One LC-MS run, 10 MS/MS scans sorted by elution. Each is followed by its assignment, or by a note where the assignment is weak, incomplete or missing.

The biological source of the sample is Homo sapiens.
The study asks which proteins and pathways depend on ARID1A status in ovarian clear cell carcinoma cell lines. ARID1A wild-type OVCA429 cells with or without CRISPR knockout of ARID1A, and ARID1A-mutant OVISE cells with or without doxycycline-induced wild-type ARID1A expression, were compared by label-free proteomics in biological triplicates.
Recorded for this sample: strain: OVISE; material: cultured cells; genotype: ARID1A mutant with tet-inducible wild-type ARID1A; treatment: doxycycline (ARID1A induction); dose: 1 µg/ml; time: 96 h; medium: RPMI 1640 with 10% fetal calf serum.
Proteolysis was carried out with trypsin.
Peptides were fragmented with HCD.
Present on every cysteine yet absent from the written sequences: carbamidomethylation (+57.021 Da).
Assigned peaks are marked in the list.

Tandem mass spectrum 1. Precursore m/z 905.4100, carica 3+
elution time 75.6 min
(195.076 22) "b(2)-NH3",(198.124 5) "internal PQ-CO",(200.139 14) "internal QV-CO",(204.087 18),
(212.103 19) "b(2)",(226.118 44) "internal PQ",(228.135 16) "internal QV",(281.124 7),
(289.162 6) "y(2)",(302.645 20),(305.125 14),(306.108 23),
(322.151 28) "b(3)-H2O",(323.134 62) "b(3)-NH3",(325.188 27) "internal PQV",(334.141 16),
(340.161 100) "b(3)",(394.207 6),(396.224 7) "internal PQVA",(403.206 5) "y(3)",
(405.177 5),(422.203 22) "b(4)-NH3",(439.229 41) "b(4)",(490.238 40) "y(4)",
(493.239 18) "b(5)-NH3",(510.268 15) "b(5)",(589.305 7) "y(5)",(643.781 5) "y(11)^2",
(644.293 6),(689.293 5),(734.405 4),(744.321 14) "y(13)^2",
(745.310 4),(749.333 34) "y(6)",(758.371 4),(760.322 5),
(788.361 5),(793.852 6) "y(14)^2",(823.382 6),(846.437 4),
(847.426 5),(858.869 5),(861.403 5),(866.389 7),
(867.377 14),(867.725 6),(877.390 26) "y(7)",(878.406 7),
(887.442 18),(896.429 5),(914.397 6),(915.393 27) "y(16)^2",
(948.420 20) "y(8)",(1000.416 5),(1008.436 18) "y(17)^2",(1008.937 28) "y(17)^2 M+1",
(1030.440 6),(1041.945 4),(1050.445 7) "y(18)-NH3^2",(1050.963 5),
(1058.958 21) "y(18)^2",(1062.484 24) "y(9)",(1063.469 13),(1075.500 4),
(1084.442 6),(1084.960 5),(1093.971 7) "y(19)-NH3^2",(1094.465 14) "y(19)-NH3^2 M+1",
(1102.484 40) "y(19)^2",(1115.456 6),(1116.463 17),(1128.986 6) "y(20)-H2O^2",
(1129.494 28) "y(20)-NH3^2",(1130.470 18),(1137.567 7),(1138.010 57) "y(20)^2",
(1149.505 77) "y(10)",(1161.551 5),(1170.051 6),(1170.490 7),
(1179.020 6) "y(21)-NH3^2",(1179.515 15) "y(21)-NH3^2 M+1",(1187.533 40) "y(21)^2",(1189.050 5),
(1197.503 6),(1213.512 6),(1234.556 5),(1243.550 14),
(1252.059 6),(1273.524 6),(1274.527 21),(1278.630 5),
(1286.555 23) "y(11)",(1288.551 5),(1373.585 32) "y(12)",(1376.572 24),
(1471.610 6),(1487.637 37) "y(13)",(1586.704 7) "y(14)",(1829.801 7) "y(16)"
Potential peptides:
* NPQVASTWNEVNSHSNAQCVSNNR with an M+1 precursor	90%

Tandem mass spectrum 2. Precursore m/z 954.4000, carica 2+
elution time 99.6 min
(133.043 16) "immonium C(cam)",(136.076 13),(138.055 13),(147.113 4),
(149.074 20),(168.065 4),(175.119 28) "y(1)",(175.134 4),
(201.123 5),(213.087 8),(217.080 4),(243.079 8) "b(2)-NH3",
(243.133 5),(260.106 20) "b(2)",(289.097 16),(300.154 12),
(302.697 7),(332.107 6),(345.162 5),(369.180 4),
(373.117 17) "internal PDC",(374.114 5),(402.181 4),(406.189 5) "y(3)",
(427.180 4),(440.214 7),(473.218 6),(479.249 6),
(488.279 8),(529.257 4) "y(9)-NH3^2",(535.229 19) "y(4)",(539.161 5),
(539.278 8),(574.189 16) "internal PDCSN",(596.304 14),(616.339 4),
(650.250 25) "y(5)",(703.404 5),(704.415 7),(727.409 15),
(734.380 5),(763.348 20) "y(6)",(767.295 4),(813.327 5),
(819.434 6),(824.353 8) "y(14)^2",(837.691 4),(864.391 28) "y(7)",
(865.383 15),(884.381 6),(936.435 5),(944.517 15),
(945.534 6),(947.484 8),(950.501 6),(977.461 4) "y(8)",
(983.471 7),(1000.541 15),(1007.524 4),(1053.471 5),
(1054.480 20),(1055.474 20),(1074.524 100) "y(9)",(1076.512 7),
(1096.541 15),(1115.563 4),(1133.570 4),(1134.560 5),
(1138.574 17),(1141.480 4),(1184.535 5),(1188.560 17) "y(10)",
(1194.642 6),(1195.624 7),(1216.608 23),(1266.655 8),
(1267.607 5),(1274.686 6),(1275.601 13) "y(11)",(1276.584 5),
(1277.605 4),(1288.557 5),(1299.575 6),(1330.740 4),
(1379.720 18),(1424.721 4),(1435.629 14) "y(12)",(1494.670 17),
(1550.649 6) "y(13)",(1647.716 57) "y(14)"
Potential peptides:
* MQPDCSNPLTLDECAR with an M+1 precursor	90%

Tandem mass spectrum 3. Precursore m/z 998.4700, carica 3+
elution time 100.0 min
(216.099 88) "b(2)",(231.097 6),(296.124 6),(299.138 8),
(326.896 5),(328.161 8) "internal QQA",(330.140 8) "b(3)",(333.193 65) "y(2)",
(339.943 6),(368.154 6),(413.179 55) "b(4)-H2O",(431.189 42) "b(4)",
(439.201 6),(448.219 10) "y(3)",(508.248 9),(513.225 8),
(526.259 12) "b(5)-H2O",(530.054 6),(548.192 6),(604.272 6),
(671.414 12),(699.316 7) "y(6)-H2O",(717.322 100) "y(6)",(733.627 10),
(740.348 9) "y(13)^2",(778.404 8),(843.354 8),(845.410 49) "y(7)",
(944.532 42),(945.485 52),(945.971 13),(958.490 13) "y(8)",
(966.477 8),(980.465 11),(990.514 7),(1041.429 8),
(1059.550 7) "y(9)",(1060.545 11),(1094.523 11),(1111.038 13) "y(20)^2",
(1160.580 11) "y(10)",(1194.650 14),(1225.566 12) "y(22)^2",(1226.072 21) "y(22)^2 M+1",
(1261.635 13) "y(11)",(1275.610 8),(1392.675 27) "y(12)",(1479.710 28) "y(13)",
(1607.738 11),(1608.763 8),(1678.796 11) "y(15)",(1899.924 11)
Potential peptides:
* NTNTINN[+0.9840]GTQQQAQSMTTTIKPGDDWK	80%
* NTNTIN[+0.9840]NGTQQQAQSMTTTIKPGDDWK	10%

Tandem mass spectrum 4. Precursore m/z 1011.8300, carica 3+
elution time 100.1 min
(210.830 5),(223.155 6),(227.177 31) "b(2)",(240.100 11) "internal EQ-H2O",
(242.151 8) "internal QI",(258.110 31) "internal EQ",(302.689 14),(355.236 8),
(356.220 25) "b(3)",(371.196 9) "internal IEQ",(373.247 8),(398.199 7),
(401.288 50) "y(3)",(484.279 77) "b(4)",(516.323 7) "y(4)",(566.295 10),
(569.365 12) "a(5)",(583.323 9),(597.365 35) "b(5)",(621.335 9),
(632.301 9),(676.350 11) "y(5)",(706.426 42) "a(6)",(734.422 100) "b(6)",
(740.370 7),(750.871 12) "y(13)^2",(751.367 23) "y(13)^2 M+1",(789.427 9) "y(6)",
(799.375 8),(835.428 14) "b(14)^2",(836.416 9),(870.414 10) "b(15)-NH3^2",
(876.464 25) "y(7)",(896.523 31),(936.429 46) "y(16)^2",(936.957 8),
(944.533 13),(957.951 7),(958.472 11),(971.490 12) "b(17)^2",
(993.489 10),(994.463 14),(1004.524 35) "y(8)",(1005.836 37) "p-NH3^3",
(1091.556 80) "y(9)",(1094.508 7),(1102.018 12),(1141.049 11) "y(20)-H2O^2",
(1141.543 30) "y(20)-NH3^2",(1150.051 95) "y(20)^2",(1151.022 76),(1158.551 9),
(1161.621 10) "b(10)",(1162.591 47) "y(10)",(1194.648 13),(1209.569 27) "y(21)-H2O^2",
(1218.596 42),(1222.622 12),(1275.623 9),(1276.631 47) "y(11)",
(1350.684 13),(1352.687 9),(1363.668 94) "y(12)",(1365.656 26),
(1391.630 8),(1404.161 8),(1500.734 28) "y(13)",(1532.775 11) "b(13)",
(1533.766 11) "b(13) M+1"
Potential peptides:
* LIEQIHPSKDENQHSNASQSLCDIIR with an M+1 precursor	85%

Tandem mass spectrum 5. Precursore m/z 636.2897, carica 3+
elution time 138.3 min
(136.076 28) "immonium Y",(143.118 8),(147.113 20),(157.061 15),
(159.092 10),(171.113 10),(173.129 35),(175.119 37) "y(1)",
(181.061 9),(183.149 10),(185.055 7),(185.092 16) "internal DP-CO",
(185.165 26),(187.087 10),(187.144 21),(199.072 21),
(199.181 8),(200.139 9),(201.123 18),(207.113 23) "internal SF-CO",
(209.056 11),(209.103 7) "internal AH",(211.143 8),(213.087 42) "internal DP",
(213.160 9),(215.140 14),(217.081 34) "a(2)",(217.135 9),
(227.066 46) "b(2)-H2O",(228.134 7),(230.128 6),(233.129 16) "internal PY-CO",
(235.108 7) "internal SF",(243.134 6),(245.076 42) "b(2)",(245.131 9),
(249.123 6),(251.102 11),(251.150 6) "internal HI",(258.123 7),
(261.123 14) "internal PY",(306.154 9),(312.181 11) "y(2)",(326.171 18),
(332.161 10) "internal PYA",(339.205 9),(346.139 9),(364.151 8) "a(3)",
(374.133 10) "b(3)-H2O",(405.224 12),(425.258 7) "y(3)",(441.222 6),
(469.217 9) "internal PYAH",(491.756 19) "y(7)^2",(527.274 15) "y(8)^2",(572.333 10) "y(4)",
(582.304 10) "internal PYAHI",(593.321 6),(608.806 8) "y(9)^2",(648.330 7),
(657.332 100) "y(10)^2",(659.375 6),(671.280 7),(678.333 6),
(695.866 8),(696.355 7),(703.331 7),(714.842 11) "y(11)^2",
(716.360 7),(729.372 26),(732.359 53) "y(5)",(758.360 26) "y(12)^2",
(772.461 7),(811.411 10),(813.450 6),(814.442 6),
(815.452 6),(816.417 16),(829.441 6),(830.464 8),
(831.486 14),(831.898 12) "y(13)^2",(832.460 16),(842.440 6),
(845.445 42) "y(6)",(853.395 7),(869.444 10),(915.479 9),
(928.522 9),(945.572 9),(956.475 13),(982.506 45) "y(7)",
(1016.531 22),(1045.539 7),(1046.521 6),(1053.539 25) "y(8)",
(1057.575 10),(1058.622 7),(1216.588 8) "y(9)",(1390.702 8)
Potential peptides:
* [+42.0106]-DSFSDPYAHICFLHR	99%

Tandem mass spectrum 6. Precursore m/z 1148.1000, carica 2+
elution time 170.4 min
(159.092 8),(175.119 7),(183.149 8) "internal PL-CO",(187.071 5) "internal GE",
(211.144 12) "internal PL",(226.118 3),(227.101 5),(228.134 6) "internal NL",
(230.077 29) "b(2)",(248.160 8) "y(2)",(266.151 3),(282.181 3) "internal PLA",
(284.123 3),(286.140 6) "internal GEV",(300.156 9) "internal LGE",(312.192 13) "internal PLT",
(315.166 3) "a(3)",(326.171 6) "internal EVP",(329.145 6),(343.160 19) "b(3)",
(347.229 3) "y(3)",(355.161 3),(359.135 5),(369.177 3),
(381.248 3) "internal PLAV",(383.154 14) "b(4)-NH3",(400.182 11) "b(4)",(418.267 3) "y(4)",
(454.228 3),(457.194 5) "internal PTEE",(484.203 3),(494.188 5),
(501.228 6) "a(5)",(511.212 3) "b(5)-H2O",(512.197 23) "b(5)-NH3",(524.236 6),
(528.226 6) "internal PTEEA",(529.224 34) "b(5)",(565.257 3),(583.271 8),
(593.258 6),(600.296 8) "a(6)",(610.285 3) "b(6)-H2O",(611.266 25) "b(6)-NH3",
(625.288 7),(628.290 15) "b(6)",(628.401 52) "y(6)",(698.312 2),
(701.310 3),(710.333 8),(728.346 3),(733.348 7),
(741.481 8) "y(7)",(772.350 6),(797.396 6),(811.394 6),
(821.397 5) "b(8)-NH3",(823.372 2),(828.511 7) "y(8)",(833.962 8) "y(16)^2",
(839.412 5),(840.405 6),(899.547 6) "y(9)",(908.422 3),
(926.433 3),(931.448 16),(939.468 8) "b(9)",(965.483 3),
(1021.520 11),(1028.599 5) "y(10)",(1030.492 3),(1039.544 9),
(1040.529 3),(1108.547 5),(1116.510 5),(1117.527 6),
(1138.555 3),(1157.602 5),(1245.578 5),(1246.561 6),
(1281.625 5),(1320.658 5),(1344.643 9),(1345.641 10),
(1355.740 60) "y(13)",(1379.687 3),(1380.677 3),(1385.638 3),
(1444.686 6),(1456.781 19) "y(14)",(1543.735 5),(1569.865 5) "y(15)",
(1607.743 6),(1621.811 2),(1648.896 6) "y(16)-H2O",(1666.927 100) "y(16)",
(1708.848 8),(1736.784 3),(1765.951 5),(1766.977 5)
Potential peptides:
* DNLGEVPLTPTEEASLPLAVTK with an M+1 precursor	90%

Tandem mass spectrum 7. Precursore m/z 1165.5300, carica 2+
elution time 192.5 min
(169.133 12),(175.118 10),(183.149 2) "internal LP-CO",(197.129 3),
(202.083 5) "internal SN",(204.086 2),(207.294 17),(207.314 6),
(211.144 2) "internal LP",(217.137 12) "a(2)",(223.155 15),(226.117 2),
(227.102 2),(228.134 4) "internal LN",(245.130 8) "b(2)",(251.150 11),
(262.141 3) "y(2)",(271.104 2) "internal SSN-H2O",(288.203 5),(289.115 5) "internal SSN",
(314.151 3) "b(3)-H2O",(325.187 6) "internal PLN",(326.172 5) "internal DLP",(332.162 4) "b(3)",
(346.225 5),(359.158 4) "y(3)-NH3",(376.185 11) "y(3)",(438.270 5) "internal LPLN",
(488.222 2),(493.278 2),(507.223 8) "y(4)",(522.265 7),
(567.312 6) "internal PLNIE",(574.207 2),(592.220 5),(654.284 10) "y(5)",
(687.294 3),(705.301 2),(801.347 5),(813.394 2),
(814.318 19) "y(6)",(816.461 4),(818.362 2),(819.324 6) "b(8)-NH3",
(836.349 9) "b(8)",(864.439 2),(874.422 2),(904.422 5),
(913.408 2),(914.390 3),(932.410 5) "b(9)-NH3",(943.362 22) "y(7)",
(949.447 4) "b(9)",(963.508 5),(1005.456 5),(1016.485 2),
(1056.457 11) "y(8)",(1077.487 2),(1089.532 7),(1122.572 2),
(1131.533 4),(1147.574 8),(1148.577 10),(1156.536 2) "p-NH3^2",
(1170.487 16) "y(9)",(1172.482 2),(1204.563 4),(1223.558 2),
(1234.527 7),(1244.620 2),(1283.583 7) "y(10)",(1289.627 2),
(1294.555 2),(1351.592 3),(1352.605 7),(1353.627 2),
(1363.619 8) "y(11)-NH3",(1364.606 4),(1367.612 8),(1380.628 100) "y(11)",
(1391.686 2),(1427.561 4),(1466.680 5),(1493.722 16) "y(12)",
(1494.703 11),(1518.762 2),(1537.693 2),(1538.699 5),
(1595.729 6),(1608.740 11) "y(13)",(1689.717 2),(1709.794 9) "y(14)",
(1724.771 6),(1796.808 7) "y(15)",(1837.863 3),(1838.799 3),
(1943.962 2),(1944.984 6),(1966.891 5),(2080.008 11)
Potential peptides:
* LMSSNSTDLPLNIECFMNDK with an M+1 precursor	90%

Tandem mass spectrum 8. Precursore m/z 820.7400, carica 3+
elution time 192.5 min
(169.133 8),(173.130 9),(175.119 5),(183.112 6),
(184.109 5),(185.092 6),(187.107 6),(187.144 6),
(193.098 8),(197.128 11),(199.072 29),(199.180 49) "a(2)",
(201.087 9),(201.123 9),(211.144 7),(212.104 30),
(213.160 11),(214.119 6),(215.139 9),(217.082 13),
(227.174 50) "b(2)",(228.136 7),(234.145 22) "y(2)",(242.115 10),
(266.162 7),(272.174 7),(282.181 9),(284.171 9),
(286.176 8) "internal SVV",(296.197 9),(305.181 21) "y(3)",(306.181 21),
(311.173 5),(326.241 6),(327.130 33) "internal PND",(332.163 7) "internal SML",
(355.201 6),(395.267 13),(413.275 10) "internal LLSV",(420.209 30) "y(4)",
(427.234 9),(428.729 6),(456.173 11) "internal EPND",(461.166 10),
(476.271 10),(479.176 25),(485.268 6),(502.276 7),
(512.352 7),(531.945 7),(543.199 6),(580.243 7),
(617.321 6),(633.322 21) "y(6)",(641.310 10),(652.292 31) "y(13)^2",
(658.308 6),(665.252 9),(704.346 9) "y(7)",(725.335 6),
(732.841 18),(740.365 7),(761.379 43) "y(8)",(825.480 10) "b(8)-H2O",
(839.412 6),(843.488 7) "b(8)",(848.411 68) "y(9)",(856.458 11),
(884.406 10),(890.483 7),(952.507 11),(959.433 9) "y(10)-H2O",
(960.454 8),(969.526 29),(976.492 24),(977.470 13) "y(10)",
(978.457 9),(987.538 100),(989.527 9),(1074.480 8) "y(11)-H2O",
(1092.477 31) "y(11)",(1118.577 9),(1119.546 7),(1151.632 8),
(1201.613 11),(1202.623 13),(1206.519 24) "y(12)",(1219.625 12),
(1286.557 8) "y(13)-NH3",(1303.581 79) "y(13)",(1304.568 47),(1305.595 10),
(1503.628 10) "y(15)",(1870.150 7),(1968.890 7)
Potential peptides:
* ILLSVVSMLAEPNDESGANVDASK with an M+1 precursor	90%

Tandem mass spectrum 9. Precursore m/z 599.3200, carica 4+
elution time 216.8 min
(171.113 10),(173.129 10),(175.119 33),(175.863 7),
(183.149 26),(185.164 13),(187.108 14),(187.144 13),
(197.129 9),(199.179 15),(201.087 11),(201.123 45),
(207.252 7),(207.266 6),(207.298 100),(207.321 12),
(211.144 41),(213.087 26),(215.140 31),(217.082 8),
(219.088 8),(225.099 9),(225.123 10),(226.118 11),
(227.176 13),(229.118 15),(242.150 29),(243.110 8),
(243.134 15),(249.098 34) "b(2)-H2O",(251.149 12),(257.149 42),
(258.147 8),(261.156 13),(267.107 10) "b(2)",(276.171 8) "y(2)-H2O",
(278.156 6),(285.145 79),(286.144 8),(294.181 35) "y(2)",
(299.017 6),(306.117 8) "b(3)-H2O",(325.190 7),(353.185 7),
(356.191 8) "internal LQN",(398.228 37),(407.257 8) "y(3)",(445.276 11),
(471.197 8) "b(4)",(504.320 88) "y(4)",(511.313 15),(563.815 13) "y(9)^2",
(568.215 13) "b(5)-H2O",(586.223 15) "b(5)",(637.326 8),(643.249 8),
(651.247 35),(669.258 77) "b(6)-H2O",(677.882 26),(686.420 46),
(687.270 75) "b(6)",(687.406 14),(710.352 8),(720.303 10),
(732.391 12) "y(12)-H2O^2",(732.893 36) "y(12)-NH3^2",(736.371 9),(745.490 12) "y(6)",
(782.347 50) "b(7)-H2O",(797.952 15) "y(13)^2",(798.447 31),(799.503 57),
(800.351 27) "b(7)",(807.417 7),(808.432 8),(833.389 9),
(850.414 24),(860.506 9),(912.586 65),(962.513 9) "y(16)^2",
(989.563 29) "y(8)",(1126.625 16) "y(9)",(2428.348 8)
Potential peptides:
* [+42.0106]-SHGFDTLLQNLHEDLKPLFK	99%

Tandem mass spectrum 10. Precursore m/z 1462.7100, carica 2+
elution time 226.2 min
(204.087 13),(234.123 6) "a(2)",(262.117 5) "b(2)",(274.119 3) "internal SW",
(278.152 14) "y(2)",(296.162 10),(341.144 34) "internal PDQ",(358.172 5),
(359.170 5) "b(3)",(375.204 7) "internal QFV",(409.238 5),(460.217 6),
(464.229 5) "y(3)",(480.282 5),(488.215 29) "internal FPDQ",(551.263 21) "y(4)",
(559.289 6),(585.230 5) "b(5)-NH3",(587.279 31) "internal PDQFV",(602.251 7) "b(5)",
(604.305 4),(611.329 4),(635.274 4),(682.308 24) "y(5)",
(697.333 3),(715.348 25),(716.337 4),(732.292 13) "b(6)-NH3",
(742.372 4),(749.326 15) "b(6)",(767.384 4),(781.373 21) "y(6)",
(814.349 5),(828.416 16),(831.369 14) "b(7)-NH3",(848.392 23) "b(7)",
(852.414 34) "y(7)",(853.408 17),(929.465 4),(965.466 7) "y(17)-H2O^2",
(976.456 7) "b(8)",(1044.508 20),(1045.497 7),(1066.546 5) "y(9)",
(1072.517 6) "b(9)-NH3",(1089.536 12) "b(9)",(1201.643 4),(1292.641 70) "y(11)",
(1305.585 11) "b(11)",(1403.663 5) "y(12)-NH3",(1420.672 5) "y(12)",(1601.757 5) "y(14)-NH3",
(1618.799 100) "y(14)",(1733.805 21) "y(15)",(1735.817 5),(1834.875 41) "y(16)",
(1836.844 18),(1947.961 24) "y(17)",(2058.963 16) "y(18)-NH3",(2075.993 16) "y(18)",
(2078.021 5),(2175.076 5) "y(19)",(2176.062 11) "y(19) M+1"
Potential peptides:
* NFPDQFVQITDPTQPETIAVMSWMK with an M+1 precursor	90%